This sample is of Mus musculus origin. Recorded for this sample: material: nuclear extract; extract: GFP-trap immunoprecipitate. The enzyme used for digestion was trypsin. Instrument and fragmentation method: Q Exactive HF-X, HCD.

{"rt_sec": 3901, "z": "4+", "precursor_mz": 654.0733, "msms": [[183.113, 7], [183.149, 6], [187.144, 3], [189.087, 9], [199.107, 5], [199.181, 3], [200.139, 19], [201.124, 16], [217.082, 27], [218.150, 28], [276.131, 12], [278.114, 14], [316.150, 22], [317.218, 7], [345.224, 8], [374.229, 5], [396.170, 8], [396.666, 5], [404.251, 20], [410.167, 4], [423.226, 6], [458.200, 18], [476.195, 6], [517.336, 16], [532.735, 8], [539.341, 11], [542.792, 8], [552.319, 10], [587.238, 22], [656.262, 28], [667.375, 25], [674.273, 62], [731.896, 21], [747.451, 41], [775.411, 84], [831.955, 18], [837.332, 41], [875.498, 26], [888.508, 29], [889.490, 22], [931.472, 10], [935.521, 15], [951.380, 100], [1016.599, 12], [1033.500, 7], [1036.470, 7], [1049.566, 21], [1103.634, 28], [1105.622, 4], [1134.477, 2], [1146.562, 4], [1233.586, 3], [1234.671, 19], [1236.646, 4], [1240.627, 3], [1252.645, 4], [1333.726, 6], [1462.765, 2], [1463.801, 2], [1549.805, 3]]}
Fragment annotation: 189.087 = ES-CO internal | 200.139 = y2-H2O | 201.124 = y2-NH3 | 217.082 = ES internal | 218.150 = y2 | 278.114 = YN internal | 316.150 = SEV internal | 317.218 = y3 | 404.251 = y4 | 410.167 = b7-H2O++ | 458.200 = b4 | 476.195 = b8++ | 517.336 = y5 | 532.735 = b9++ | 552.319 = y10++ | 587.238 = b5 | 656.262 = b6-H2O | 667.375 = y12++ | 674.273 = b6 | 731.896 = y13++ | 775.411 = y14++ | 831.955 = y15++ | 837.332 = b7 | 888.508 = y8 | 951.380 = b8 | 1016.599 = y9 | 1103.634 = y10 | 1134.477 = b10-NH3 | 1234.671 = y11 | 1333.726 = y12 | 1462.765 = y13 | 1549.805 = y14
Assignment: GREDESYNISEVMSKEEILSVAK
Assignment confidence: confident
Modified residues: none | Calculated monoisotopic mass: 2612.2640 Da | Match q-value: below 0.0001 | Protein: Lymphocyte-specific helicase (Hells, Q60848) | Residues: 114-136